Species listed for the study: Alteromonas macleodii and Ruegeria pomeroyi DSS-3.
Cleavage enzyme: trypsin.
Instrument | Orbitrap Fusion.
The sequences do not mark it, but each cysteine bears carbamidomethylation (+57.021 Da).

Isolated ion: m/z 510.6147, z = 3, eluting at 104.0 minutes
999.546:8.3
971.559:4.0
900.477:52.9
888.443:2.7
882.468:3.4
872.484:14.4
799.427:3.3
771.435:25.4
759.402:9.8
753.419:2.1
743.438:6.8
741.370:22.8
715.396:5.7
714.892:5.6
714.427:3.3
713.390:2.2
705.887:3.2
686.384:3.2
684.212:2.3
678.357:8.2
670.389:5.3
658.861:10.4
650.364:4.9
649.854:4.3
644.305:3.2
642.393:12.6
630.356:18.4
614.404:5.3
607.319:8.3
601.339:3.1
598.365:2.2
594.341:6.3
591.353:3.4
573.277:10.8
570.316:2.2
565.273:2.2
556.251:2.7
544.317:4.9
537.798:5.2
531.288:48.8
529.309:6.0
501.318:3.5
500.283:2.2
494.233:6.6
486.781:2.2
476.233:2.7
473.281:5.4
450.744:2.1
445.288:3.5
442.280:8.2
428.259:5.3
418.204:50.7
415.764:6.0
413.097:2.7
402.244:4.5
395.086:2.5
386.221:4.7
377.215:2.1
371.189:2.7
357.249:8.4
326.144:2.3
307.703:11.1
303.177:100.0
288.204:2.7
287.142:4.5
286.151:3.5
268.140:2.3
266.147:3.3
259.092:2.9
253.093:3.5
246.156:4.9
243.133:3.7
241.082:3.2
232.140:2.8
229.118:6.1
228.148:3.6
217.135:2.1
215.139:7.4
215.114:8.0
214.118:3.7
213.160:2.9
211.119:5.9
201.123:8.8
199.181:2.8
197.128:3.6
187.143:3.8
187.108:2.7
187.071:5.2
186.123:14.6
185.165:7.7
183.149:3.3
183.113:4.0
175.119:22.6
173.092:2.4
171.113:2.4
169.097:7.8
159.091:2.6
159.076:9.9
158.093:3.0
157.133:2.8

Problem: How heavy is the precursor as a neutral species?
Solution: Subtract 1.00728 from the m/z and multiply the result by 3: 1528.822 Da.

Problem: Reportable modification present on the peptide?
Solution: No, none to report.

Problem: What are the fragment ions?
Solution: y2 +RG (232.140) | y3 +A (303.177) | y4 +D (418.204) | y5 +L (531.288) | y5^2 (266.147) | y6 +V (630.356) | y7 +E (759.402) | y8 +E (888.443) | y12^2 (686.384) | y13^2 +G (714.892) | b2 +TG (159.076) | b4 +LR (428.259) | b5 +T (529.309) | b6 +L (642.393) | b7 +E (771.435) | b7^2 (386.221) | b8 +E (900.477) | b8^2 (450.744) | b9 +V (999.546) | b12^2 +LDA (649.854) | y2-NH3 (215.114) | y3-NH3 (286.151) | y13-H2O^2 (705.887) | b7-H2O (753.419) | b7-H2O^2 (377.215) | b8-H2O (882.468) | a7 (743.438) | a8 (872.484) | GL internal (171.113) | VL-CO internal (185.165) | DA internal (187.071) | TL-CO internal (187.143) | TL-H2O internal (197.128) | EV-CO internal (201.123) | VL internal (213.160) | TL internal (215.139) | EV internal (229.118) | EE-H2O internal (241.082) | LE internal (243.133) | EE internal (259.092) | RTLE internal (500.283) | y13^2+i (715.396)

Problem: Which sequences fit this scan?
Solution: TGLRTLEEVLDARG 0.99

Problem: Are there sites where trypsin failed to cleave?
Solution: Uncut after R4 and R13; total 2.

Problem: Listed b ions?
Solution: b2, b4, b5, b6, b7, b8, b9 and b12.